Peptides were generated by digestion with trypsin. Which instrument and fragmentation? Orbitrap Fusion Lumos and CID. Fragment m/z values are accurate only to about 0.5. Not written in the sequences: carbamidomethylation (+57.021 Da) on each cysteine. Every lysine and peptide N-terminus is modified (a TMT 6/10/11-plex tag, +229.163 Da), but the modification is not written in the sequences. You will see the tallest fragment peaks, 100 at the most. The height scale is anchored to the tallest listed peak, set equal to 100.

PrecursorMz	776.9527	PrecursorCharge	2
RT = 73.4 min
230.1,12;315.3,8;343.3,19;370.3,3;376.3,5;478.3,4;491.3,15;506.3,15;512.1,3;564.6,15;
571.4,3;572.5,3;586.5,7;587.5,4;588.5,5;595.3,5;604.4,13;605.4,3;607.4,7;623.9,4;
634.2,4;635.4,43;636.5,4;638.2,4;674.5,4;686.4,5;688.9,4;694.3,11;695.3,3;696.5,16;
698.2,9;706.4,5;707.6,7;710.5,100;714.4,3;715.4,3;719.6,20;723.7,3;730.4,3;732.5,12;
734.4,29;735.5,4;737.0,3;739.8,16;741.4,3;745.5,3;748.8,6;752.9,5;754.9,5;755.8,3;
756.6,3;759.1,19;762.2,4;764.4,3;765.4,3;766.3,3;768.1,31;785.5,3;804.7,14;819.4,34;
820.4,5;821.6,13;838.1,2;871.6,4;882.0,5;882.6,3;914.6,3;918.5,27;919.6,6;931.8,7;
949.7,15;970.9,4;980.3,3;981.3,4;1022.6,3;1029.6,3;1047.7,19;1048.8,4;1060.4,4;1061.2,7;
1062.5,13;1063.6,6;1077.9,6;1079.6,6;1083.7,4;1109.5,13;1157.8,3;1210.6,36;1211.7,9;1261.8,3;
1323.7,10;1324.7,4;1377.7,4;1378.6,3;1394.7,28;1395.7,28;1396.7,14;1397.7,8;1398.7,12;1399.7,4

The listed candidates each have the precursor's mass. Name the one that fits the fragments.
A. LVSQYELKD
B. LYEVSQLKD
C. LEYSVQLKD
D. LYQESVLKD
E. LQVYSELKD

Best fit: B
Looking at matched b and y ions, we get 9 for A, 15 for B, 12 for C, 12 for D and 9 for E.

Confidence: very strong
Matched peaks:
| m/z | ion |
|---|---|
| 710.5 | b8++ |
| 635.4 | b3 |
| 1210.6 | y8 |
| 819.4 | y5 |
| 768.1 | precursor-H2O++ |
| 734.4 | b4 |
| 918.5 | y6 |
| 343.3 | b1 |
| 1047.7 | y7 |
| 491.3 | y2 |
| 506.3 | b2 |
| 604.4 | y3 |
| 1062.5 | b7 |
| 732.5 | y4 |
| 1211.7 | y8 M+1 |
| 315.3 | a1 |
| 586.5 | y3-H2O |
| 607.4 | a3 |
| 1063.6 | b7 M+1 |
| 919.6 | y6 M+1 |
| 820.4 | y5 M+1 |
| 636.5 | b3 M+1 |
| 478.3 | a2 |
| 735.5 | b4 M+1 |
| 1048.8 | y7 M+1 |
| 1029.6 | y7-H2O |
| 714.4 | y4-H2O |
| 605.4 | y3 M+1 |